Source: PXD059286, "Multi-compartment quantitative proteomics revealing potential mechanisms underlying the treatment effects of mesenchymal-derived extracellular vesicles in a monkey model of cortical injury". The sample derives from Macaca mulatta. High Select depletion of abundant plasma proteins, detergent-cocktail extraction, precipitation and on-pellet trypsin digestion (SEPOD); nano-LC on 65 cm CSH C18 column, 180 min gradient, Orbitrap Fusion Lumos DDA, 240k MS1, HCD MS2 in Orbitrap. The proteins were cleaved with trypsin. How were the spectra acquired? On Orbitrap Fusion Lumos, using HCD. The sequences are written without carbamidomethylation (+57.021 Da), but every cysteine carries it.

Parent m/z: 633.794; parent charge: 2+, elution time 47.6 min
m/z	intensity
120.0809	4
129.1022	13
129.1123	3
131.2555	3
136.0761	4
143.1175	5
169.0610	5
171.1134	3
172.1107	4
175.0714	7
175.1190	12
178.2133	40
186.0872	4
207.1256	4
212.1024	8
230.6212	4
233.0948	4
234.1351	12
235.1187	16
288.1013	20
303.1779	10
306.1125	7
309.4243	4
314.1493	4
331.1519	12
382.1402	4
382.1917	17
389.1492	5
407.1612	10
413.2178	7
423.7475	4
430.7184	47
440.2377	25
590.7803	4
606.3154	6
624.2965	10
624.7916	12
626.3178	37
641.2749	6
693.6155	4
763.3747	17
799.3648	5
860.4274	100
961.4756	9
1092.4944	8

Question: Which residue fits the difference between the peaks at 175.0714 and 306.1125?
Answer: gap=131.0411; residue=methionine (M); residue mass=131.0405

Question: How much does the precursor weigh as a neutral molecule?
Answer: (m/z − 1.00728) × 2 = 1265.573 Da.

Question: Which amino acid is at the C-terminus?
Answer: Arginine, symbol R.

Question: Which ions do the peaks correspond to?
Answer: imm. R (129.1123); b2 (175.0714); y1 (175.1190); int PH-CO (207.1256); int MT (233.0948); int PH (235.1187); b3-H2O (288.1013); y2 (303.1779); b3 (306.1125); y5²⁺ (382.1917); b4-H2O (389.1492); b4 (407.1612); y6²⁺ (430.7184); y3 (440.2377); prec-H2O²⁺ (624.7916); y4 (626.3178); b6 (641.2749); y5 (763.3747); y6 (860.4274); y7 (961.4756)

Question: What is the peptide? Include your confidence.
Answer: SSMTPHWHQR
Reliability: 0.99

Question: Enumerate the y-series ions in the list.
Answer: y1, y2, y3, y4, y5, y6 and y7.

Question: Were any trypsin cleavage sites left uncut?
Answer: Zero missed sites.

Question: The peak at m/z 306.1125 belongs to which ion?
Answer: The ion observed at m/z 306.1125 is b3. It represents the first 3 residues (SSM), charge 1+.

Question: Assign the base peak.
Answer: The signal at m/z 860.4274 is annotated y6: the last 6 residues (PHWHQR), charge 1+.